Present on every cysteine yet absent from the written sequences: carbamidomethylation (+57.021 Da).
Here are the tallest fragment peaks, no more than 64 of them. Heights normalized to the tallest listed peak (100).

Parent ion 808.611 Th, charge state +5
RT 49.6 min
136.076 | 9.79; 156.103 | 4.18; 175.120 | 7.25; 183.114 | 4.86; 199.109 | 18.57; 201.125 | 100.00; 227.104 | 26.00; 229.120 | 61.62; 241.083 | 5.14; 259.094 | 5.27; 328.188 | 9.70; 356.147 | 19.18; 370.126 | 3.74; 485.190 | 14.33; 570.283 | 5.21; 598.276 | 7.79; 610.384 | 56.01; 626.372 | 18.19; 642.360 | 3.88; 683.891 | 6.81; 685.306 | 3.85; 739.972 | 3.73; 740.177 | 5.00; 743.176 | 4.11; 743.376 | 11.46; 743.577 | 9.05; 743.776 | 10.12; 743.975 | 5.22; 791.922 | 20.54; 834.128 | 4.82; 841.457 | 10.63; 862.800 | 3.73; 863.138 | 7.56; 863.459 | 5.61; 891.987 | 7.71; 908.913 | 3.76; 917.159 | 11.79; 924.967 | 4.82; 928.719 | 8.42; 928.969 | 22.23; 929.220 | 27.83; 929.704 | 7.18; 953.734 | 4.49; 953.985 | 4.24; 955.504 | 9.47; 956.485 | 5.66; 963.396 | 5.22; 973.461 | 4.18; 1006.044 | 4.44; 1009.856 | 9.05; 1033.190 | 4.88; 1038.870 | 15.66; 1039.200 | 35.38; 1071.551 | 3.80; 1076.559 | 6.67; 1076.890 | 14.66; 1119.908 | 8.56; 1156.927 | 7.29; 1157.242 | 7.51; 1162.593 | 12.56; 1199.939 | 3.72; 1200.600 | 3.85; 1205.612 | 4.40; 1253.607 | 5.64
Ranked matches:
* DIVPEEELSYDYSGRYLNLTVSEDKERLDHGKLR (0.99)
Mods: none; Molecular formula: C176H276N48O61; Theoretical neutral mass: 4037.9971 Da; Cleavages seen: 17 of 33; Measured neutral mass: 4038.019 Da; Residues whose order the peaks leave open: D1-I2, S13-L19, S22-E23, K25-D29, H30-L33
Matched peaks:
136.076 | 9.79 = imm(Y); 156.103 | 4.18 = n/a; 175.120 | 7.25 = y1; 183.114 | 4.86 = n/a; 199.109 | 18.57 = PE-CO internal; 201.125 | 100.00 = a2; 227.104 | 26.00 = PE internal; 229.120 | 61.62 = b2; 241.083 | 5.14 = EE-H2O internal; 259.094 | 5.27 = EE internal; 328.188 | 9.70 = b3; 356.147 | 19.18 = PEE internal; 370.126 | 3.74 = n/a; 485.190 | 14.33 = PEEE internal; 570.283 | 5.21 = n/a; 598.276 | 7.79 = PEEEL internal; 610.384 | 56.01 = y5; 626.372 | 18.19 = y10++; 642.360 | 3.88 = n/a; 683.891 | 6.81 = y11++; 685.306 | 3.85 = PEEELS internal; 739.972 | 3.73 = n/a; 740.177 | 5.00 = n/a; 743.176 | 4.11 = y31^5; 743.376 | 11.46 = y31^5 isotope; 743.577 | 9.05 = y31^5 2nd isotope; 743.776 | 10.12 = y31^5 3rd isotope; 743.975 | 5.22 = n/a; 791.922 | 20.54 = y13++; 834.128 | 4.82 = n/a; 841.457 | 10.63 = y14++; 862.800 | 3.73 = y22+++; 863.138 | 7.56 = y22+++ isotope; 863.459 | 5.61 = n/a; 891.987 | 7.71 = y15++; 908.913 | 3.76 = n/a; 917.159 | 11.79 = y23+++; 924.967 | 4.82 = n/a; 928.719 | 8.42 = n/a; 928.969 | 22.23 = n/a; 929.220 | 27.83 = n/a; 929.704 | 7.18 = n/a; 953.734 | 4.49 = n/a; 953.985 | 4.24 = n/a; 955.504 | 9.47 = y24+++; 956.485 | 5.66 = n/a; 963.396 | 5.22 = n/a; 973.461 | 4.18 = n/a; 1006.044 | 4.44 = n/a; 1009.856 | 9.05 = y25+++; 1033.190 | 4.88 = n/a; 1038.870 | 15.66 = y26+++; 1039.200 | 35.38 = y26+++ isotope; 1071.551 | 3.80 = n/a; 1076.559 | 6.67 = y27+++; 1076.890 | 14.66 = y27+++ isotope; 1119.908 | 8.56 = n/a; 1156.927 | 7.29 = n/a; 1157.242 | 7.51 = n/a; 1162.593 | 12.56 = y29+++; 1199.939 | 3.72 = n/a; 1200.600 | 3.85 = n/a; 1205.612 | 4.40 = y30+++; 1253.607 | 5.64 = n/a

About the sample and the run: Derived from Homo sapiens. Protease used: trypsin. Fragmented using HCD.